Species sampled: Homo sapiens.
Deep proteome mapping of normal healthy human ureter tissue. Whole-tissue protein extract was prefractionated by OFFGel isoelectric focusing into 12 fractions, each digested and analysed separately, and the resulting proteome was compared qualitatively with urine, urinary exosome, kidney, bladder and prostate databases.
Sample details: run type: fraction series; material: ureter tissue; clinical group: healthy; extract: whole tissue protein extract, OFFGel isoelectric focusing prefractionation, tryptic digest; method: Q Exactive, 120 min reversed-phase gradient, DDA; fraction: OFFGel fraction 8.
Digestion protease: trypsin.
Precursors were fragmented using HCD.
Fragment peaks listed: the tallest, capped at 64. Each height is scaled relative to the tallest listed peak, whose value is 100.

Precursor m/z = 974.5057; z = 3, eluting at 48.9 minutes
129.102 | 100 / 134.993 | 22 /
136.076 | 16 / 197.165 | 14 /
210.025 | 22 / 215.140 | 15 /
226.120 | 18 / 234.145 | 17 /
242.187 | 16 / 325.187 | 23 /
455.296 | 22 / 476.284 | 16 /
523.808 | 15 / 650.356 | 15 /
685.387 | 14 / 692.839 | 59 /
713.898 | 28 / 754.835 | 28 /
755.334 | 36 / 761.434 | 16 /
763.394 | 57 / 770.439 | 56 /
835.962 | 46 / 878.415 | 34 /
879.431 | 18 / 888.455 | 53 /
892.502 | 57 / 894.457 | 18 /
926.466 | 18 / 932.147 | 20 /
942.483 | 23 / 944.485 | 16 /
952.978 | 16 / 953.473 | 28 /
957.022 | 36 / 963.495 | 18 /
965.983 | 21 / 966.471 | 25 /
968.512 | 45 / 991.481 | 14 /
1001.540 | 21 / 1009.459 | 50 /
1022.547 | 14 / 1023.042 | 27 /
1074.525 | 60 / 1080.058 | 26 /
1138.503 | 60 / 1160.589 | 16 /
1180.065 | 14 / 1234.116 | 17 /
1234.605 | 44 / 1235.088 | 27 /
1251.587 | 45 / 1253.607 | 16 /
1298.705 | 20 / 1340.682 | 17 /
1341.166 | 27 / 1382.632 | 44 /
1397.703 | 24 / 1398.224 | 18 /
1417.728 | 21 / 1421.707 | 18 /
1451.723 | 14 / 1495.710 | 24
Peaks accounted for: y2 +SK at 234.145; y4 +NK at 476.284; y7 +GTE at 763.394; y8 +D at 878.415; y9 +M at 1009.459; y10 +E at 1138.503; y11 +I at 1251.587; y12 +M at 1382.632; y13 +L at 1495.710; y16++ +IDK at 926.466; y21++ at 1234.116; y23++ +NV at 1340.682; b2 +KL at 242.187; b4 +NV at 455.296; b6 +TE at 685.387; b8 +QE at 942.483; b11 +KID at 1298.705; b12++ +K at 713.898; b13++ +L at 770.439; b14++ +M at 835.962; b15++ +I at 892.502; b16++ +E at 957.022; b17++ +M at 1022.547; b18++ +D at 1080.058; y1-H2O at 129.102; b13-H2O++ at 761.434; p-H2O+++ at 968.512; b17++ iso1 at 1023.042
ID: KLNVTEQEKIDKLMIEMDGTENKSK
Match probability: 99%
Mods: none; Precursor error: +2.3 ppm; Source protein: Alpha-enolase (ENO1, P06733); Location: 81-105; Residues the ladder does not order: K1-L2, N3-V4, T5-E6, Q7-E8, I10-D11, G19-E21, N22-K23, S24-K25